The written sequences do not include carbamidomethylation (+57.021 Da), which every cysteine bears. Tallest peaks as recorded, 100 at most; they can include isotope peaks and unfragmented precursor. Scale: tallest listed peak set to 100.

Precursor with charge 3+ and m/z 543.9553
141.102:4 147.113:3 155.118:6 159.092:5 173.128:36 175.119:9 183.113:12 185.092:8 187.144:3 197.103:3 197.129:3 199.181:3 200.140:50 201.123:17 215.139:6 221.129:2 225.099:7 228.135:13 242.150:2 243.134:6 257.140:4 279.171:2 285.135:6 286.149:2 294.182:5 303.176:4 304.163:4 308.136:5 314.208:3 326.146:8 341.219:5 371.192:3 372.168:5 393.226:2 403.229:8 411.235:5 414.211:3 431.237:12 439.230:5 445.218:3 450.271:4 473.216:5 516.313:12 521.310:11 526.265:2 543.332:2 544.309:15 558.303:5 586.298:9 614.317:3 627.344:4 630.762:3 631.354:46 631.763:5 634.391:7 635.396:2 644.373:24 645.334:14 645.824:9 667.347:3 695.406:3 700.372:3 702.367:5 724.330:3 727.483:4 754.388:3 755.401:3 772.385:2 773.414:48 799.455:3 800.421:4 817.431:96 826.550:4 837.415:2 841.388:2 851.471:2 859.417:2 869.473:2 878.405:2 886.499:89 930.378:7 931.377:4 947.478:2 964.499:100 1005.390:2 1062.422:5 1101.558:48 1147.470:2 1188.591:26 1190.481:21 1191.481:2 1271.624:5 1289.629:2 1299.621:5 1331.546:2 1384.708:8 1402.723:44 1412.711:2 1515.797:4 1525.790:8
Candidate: NLLTSHFWSLQQR 99%
Modified residues: none
From protein: Letm1 RBD domain-containing protein (g.10864, A0A1B6FDL0)
Observed mass: 1628.844 Da
Ion assignments: 175.119: y1; 303.176: y2; 431.237: y3; 631.354: y5; 817.431: y6; 964.499: y7; 1101.558: y8; 1188.591: y9; 1289.629: y10; 1402.723: y11; 1515.797: y12; 228.135: b2; 341.219: b3; 286.149: y2-NH3; 414.211: y3-NH3; 947.478: y7-NH3; 1271.624: y10-H2O; 1384.708: y11-H2O; 200.140: a2; 173.128: int(SL-CO); 183.113: int(SL-H2O); 187.144: int(LT-CO); 197.103: int(SH-CO); 197.129: int(LT-H2O); 201.123: int(SL); 215.139: int(LT); 225.099: int(SH); 242.150: int(LQ); 257.140: int(HF-CO); 285.135: int(HF); 308.136: int(TSH-H2O); 326.146: int(TSH); 372.168: int(SHF); 439.230: int(LTSH); 473.216: int(TSHF); 159.092: Imm-W

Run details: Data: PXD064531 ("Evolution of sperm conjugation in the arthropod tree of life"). Experimental condition: organism: Cuerna striata; material: spermatostyles (pooled from several males); extract: SDS-PAGE gel slice, in-gel tryptic digest; fraction: gel slice 3. Protein digestion was performed with trypsin. Instrument = Orbitrap Fusion Lumos.